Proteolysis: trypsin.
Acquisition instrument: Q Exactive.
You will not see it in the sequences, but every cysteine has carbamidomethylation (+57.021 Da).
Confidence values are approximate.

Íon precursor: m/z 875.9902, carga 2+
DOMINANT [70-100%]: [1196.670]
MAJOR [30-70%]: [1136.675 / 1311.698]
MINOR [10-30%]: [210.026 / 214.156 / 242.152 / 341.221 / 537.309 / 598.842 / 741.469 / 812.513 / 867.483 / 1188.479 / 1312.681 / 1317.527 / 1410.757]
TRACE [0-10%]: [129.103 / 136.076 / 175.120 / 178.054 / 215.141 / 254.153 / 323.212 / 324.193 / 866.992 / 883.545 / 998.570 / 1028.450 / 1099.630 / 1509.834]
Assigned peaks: y1 = 175.120 | y7 = 741.469 | y8 = 812.513 | y10 = 998.570 | y11 = 1099.630 | y12 = 1196.670 | y12++ = 598.842 | y13 = 1311.698 | y14 = 1410.757 | y15 = 1509.834 | b2 = 242.152 | b3 = 341.221 | b3-H2O = 323.212 | b3-NH3 = 324.193 | b5-H2O = 537.309 | a2 = 214.156 | prec-H2O++ = 866.992 | prec-NH3++ = 867.483 | internal TI = 215.141
Candidate: QIVVDPTGEAPGTIVVR, 99%
PTMs: none; Error: +1.9 ppm; Intensity explained: 73%; Backbone bonds with an ion: 9 of 16; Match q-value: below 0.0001; Order taken from the database: Q1-I2, G8-E9, P11-V16